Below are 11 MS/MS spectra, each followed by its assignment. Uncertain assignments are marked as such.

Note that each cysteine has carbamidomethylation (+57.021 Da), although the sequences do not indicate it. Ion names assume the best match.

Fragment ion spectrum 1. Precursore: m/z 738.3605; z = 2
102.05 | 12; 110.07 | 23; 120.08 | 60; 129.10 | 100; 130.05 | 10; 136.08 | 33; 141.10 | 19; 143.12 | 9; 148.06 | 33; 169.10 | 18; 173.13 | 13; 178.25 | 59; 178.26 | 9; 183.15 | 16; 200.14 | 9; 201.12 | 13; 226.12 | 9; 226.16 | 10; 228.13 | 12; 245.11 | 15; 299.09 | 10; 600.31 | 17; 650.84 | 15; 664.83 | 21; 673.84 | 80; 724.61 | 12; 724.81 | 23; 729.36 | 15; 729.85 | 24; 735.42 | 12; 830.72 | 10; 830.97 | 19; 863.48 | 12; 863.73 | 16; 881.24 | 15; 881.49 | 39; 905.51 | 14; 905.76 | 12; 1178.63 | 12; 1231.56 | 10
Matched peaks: none
Best candidate: unidentified

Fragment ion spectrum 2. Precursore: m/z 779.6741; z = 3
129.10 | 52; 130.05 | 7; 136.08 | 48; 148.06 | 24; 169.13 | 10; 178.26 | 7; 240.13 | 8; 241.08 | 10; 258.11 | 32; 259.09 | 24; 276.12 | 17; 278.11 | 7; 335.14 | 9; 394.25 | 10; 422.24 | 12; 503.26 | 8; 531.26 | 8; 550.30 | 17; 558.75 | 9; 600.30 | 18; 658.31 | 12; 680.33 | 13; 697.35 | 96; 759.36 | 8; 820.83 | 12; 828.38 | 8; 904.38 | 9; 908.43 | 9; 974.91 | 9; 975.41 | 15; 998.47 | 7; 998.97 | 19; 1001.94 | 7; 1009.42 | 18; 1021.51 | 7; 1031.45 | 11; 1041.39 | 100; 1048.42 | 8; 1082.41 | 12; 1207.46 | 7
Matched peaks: none
Best candidate: none found

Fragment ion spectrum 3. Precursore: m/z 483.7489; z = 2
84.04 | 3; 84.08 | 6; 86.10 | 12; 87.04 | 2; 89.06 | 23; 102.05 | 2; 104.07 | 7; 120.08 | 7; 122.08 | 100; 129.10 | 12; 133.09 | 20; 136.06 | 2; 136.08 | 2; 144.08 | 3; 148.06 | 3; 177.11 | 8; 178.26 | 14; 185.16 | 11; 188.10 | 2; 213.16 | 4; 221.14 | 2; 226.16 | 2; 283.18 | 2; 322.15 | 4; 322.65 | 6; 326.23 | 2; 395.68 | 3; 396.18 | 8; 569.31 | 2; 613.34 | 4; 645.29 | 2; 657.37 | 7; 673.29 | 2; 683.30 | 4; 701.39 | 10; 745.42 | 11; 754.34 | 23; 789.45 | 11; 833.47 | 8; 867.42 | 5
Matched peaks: 148.06: y1, 683.30: y5, 754.34: y6, 867.42: y7, 213.16: b2, 185.16: a2, 84.04: imm. E-H2O, 86.10: imm. L/I, 102.05: imm. E
Best candidate: VLAVLDWE with a sodium ion in place of a proton (+21.982 Da) (unlocalised)
Confidence: uncertain, 60%
Other contenders: -

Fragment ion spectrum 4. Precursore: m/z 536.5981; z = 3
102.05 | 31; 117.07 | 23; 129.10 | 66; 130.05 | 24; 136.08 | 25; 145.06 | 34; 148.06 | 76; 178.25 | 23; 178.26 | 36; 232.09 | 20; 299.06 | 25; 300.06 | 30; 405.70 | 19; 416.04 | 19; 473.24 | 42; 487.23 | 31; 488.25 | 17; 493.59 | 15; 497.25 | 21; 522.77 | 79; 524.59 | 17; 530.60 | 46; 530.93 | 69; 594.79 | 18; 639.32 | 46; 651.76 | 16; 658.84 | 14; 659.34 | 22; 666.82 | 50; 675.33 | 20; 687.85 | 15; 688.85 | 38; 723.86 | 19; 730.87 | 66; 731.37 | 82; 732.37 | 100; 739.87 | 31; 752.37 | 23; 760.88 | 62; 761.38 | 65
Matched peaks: 148.06: y1, 639.32: y11²⁺, 688.85: y12²⁺, 732.37: y13²⁺, 760.88: y14²⁺, 145.06: b2, 232.09: b3, 666.82: b13²⁺, 730.87: b14²⁺, 130.05: y1-H2O, 723.86: y13-NH3²⁺, 752.37: y14-NH3²⁺, 117.07: a2, 530.60: precursor-H2O³⁺, 530.93: precursor-NH3³⁺, 102.05: imm. E, 731.37: b14²⁺ isotope, 761.38: y14²⁺ isotope
Best candidate: SGSVGRVAMSREDKE
Confidence: probable, 90%
Other contenders: -

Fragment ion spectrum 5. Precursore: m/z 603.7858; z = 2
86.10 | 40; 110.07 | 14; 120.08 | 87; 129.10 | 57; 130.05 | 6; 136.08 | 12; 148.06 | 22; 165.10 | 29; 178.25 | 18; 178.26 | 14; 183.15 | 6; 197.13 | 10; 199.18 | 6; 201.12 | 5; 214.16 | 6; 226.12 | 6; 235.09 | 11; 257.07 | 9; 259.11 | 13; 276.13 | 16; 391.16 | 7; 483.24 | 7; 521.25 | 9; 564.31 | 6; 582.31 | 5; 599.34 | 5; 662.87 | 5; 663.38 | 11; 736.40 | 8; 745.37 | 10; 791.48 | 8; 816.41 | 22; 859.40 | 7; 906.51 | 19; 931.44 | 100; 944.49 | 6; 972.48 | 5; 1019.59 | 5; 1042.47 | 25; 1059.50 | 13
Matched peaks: none
Best candidate: unknown

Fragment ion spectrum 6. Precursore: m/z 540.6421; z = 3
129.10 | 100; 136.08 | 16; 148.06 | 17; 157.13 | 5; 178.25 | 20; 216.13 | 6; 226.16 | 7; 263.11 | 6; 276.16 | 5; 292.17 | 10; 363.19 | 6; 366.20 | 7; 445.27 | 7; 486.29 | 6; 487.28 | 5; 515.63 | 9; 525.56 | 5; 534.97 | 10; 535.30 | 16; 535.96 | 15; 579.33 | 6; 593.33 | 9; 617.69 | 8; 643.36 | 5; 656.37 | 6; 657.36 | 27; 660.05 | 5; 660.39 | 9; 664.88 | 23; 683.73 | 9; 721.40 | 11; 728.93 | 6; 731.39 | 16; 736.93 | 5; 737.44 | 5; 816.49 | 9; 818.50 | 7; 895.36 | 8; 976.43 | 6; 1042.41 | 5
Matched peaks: 148.06: y1, 276.16: y2, 363.19: y3, 731.39: y7, 366.20: y7²⁺, 664.88: y12²⁺, 728.93: y13²⁺, 486.29: y13³⁺, 292.17: b2, 445.27: b7²⁺, 736.93: b13²⁺, 656.37: y12-NH3²⁺, 534.97: precursor-NH3³⁺, 136.08: imm. Y, 535.30: precursor-NH3³⁺ isotope, 737.44: b13²⁺ isotope
Best candidate: YKNVKKQPTGLSKE
Confidence: probable, 90%
Other contenders: -

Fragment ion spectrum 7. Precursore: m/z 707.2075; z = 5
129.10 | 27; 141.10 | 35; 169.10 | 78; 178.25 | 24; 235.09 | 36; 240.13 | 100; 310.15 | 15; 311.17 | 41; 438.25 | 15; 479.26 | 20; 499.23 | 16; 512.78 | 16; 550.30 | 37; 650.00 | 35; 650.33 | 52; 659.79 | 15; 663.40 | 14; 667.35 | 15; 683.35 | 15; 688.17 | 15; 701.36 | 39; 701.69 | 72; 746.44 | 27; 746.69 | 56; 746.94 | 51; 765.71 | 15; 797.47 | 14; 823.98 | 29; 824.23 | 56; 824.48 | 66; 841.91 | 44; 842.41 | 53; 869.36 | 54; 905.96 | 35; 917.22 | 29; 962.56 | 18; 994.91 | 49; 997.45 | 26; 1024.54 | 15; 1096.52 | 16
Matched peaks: 235.09: y2, 962.56: y29³⁺, 994.91: y30³⁺, 169.10: b2, 240.13: b3, 479.26: b6, 550.30: b7, 141.10: a2, 311.17: AAPA internal
Best candidate: PAAPAAAPPAEKAPVKKKAAKKAGGTPRKASGPPVSE
Confidence: uncertain, 60%
Other contenders: -

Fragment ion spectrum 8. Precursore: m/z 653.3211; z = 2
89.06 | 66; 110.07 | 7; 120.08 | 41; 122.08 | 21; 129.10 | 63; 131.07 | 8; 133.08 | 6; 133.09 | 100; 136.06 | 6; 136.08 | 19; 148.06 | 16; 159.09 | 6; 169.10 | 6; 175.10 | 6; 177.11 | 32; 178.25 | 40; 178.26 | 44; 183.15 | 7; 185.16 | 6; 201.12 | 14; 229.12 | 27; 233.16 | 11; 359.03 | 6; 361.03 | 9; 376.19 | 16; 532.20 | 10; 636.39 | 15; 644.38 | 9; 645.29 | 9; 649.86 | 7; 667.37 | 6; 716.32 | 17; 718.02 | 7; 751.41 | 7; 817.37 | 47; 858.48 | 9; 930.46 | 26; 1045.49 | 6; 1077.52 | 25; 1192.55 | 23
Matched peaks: 532.20: y4, 645.29: y5, 716.32: y6, 817.37: y7, 930.46: y8, 1077.52: y9, 1192.55: y10, 229.12: b2, 376.19: b3, 201.12: a2, 120.08: imm. F, 136.08: imm. Y
Best candidate: IDFLTALYQAE and a sodium ion in place of a proton (+21.982 Da), position not fixed by the fragments
Confidence: probable, 90%
Other contenders: -

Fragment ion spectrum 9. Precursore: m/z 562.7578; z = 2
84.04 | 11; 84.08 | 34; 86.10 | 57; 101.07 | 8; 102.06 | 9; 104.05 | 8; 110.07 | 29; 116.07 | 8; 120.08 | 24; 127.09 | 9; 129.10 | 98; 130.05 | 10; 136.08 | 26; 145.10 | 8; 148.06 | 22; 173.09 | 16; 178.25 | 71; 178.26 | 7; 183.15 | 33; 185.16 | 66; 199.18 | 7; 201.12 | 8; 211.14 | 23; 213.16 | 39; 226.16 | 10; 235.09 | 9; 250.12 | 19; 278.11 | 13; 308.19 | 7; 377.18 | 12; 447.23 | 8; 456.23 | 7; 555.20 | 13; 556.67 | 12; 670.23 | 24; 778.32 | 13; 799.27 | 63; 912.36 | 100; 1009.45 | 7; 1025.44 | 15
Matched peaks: 116.07: y1, 173.09: y2, 555.20: y6, 670.23: y7, 799.27: y8, 912.36: y9, 1025.44: y10, 213.16: b2, 1009.45: b10, 185.16: a2, 84.04: imm. E-H2O, 86.10: imm. L/I, 102.06: imm. E
Best candidate: VLIEDSDSAGP plus a sodium ion in place of a proton (+21.982 Da), site not determined
Confidence: probable, 90%
Other contenders: -

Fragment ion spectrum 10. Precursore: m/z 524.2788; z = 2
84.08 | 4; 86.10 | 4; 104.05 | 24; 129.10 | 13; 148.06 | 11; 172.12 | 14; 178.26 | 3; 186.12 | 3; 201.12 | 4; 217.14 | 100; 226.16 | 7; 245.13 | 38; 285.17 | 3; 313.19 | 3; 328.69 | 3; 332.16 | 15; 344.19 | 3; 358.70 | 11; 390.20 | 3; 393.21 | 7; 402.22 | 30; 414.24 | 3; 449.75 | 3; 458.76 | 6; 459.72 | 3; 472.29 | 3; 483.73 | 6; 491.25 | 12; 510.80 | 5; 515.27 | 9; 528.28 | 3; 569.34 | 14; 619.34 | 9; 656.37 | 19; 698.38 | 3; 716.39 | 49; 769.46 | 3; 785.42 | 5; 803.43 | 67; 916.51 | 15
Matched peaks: 148.06: y1, 390.20: y4, 491.25: y5, 619.34: y6, 716.39: y7, 358.70: y7²⁺, 803.43: y8, 402.22: y8²⁺, 916.51: y9, 458.76: y9²⁺, 245.13: b2, 332.16: b3, 698.38: y7-H2O, 785.42: y8-H2O, 393.21: y8-H2O²⁺, 449.75: y9-H2O²⁺, 217.14: a2, 515.27: precursor-H2O²⁺, 186.12: GK internal, 201.12: LS internal, 226.16: PK internal, 313.19: SPK internal, 344.19: KTGG internal, 414.24: SPKT internal, 569.34: PKTGGK internal, 84.08: imm. K-NH3, 86.10: imm. L/I, 104.05: imm. M
Best candidate: MLSPKTGGKE
Confidence: secure, 99%
Other contenders: -

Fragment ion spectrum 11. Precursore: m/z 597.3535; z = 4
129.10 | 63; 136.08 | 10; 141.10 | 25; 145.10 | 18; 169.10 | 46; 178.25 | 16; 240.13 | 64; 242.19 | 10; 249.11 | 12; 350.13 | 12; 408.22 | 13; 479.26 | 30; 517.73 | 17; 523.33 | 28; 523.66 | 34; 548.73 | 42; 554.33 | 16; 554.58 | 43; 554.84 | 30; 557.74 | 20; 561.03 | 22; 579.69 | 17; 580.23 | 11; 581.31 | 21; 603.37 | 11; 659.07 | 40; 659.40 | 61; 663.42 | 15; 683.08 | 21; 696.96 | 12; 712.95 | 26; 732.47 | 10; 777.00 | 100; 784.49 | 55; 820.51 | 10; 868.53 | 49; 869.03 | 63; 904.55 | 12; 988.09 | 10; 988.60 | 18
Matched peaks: 784.49: y14²⁺, 523.33: y14³⁺, 868.53: y16²⁺, 988.09: y19²⁺, 659.07: y19³⁺, 554.33: y22⁴⁺, 145.10: a2, 523.66: y14³⁺ isotope, 659.40: y19³⁺ isotope, 869.03: y16²⁺ isotope, 988.60: y19²⁺ isotope
Best candidate: TAPAAPAAPAPAEKTPVKKKARKS
Confidence: uncertain, 60%
Other contenders: -

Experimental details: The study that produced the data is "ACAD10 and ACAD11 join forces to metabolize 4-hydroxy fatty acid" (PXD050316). Sample source (organism): Homo sapiens. Conditions of this sample: material: cell lysate affinity pull-down; extract: anti-HA pull-down. Cleavage enzyme: Glu-C. Spectra from Orbitrap Fusion Lumos, fragmentation method HCD.